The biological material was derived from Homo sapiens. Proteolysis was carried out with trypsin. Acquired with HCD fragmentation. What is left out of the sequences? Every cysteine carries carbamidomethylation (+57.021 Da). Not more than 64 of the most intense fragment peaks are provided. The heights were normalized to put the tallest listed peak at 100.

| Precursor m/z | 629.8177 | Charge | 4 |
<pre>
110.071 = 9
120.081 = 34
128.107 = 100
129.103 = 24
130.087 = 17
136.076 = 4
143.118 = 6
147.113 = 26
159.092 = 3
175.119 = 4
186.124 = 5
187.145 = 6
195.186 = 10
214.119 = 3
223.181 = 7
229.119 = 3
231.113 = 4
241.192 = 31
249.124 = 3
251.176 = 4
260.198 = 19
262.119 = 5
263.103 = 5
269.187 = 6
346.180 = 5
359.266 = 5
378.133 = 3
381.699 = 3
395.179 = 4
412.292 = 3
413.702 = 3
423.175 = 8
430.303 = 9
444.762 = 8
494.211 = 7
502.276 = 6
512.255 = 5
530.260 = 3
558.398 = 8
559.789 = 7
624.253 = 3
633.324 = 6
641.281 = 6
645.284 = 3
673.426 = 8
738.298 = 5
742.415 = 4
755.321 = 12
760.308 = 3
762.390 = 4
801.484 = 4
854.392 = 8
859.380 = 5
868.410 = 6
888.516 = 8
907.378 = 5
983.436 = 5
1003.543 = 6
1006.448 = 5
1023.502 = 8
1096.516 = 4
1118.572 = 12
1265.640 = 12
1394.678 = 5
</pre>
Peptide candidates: {"(ac)-ILNNGHAFNVEFDDSQDKAVLK": 0.99}
Modifications: acetylation on the N-terminus
Formula: C111H170N30O37
Calculated monoisotopic mass: 2515.2343 Da
Backbone bonds with an ion: 16 of 21
Species: Homo sapiens
Measured neutral mass: 2515.242 Da
Order not fixed by the main ion series: I1-L2, N3-H6, F8-N9
Peaks accounted for: 110.071 is imm(H); 120.081 is imm(F); 128.107 is a1; 129.103 is y1-H2O; 130.087 is y1-NH3; 147.113 is y1; 186.124 is int(NV-CO); 214.119 is int(NV); 229.119 is int(VE); 241.192 is a2; 251.176 is b2-H2O; 260.198 is y2; 262.119 is int(FN); 263.103 is int(FD); 269.187 is b2; 346.180 is b6++; 359.266 is y3; 378.133 is int(FDD); 381.699 is b7++; 412.292 is y4-H2O; 423.175 is int(NNGH); 430.303 is y4; 444.762 is y8++; 502.276 is y9++; 512.255 is b9++; 558.398 is y5; 559.789 is y10++; 633.324 is y11++; 673.426 is y6; 762.390 is b7; 801.484 is y7; 888.516 is y8; 1003.543 is y9; 1023.502 is b9; 1118.572 is y10; 1265.640 is y11; 1394.678 is y12